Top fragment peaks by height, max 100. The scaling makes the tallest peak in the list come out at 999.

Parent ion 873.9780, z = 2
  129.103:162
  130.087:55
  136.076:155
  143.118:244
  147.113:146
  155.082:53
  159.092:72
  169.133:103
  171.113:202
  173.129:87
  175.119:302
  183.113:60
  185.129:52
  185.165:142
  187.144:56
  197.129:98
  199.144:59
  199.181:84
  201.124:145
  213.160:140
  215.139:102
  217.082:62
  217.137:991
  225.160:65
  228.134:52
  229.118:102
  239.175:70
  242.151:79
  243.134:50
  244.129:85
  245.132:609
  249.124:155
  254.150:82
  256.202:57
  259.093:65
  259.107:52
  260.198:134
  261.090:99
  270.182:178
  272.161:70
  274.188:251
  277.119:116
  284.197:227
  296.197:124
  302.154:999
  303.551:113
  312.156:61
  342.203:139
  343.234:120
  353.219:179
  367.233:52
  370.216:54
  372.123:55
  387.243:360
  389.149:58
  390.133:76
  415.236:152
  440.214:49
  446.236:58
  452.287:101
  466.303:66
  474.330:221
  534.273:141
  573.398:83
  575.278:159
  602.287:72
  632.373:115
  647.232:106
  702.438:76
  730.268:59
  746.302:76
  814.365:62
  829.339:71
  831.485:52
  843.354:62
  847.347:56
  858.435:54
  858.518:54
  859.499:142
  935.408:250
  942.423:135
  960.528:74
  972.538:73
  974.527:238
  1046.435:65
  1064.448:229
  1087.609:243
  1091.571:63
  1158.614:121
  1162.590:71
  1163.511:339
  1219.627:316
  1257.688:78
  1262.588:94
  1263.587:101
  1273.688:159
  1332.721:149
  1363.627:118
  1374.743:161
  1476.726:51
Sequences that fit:
* MIGIIGAMEEEVTILK: 90%
Mods: none
Share of listed intensity explained: 37%
Organism: Staphylococcus aureus
Order not shown by the fragments: M1-I2, G6-A7, T13-I14
Labelled peaks: 147.113 is y1 | 260.198 is y2 | 474.330 is y4 | 573.398 is y5 | 702.438 is y6 | 831.485 is y7 | 960.528 is y8 | 1091.571 is y9 | 1219.627 is y11 | 1332.721 is y12 | 245.132 is b2 | 302.154 is b3 | 415.236 is b4 | 129.103 is y1-H2O | 130.087 is y1-NH3 | 217.137 is a2 | 387.243 is a4 | 242.151 is IGA internal | 284.197 is IGI internal | 372.123 is MEE-H2O internal | 389.149 is GAME internal | 390.133 is MEE internal
Further peaks fit a co-eluting peptide: IGVLTVVEGSTDEEAAR (2+, m/z 873.45): 171.113 is b2 | 175.119 is y1 | 270.182 is b3 | 446.236 is y4 | 575.278 is y5 | 935.408 is y9 | 1064.448 is y10 | 1262.588 is y12 | 1476.726 is y14

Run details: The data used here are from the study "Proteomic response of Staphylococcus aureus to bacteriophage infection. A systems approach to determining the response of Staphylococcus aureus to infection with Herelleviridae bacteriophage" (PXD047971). Species sampled: Staphylococcus aureus. Cells were lysed with lysostaphin and deoxycholate, reduced with TCEP, alkylated with chloroacetamide, precipitated with chloroform-methanol, digested with trypsin and desalted on C18. Analysis was by nanoLC reversed-phase C18 on a Q Exactive HF-X with nano-ESI. Sample details: strain: SA191REV (sequence type 239); material: cells; medium: LB. Digestion was done with trypsin.